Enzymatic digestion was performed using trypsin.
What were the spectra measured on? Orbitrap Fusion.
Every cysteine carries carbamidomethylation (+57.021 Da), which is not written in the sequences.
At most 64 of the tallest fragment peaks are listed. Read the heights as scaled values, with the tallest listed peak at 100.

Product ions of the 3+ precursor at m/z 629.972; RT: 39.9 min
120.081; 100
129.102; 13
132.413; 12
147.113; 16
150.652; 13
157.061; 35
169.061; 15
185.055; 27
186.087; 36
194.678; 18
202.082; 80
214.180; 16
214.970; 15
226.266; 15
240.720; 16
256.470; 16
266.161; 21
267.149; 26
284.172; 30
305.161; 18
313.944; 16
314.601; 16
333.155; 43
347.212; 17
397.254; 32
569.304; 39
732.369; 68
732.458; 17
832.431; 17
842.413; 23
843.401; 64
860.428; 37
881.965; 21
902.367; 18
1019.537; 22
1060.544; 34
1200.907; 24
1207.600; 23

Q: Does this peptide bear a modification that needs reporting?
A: No, there is none to report.

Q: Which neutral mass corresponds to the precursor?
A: 1886.894 Da, calculated as (m/z − 1.00728) × 3.

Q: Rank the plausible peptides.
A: SNFGQFFSIQYGDIHK
Conf.: confident
Other candidates: nothing close

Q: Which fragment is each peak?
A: immonium F at 120.081; y_1-H2O+ at 129.102; y_1+ at 147.113; b_2-NH3+ at 185.055; internal-GQ at 186.087; b_2+ at 202.082; y_2-H2O+ at 266.161; y_2-NH3+ at 267.149; y_2+ at 284.172; internal-FGQ at 333.155; y_3+ at 397.254; y_5+ at 569.304; y_6+ at 732.369; y_7-H2O+ at 842.413; y_7-NH3+ at 843.401; y_7+ at 860.428; y_9+ at 1060.544; y_10+ at 1207.600

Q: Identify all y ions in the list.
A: y1, y2, y3, y5, y6, y7, y9 and y10.

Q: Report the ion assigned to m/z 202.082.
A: Peak m/z 202.082 -> b_2+: the first 2 residues (SN), charge 1+.